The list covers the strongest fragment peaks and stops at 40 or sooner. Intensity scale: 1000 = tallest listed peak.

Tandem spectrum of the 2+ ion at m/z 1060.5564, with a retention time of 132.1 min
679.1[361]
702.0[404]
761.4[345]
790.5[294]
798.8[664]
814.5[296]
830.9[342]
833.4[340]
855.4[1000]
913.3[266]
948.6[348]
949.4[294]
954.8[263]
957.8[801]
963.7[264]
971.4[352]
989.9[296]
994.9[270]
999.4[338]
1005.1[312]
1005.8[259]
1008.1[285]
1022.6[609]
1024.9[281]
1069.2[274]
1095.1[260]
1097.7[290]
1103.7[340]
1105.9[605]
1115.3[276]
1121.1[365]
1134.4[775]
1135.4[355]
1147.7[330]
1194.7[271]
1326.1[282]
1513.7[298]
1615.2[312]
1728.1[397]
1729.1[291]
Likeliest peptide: DSTLIMQLLRDNLTLWTS (confidence 0.90)
Mods: none; Molecular formula: C93H154N24O30S; Theoretical neutral mass: 2119.0983 Da; Precursor mass error: -0.0 ppm; Intensity explained: 16%; Neutral mass: 2119.098 Da
Interpreted peaks: b16^2 at 957.8 | y9 at 1105.9 | b14 at 1615.2 | b15 at 1728.1 | b15 M+1 at 1729.1

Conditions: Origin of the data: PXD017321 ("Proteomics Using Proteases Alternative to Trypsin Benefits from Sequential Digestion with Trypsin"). The specimen is from Schizosaccharomyces pombe OY26. Sample conditions: strain: oy26; material: whole cell lysate; extract: in-gel digest with AspN. Enzyme used for proteolysis: Asp-N. Instrument = LTQ Orbitrap Elite; fragmentation = CID. Expect fragment mass errors of up to 0.5 m/z.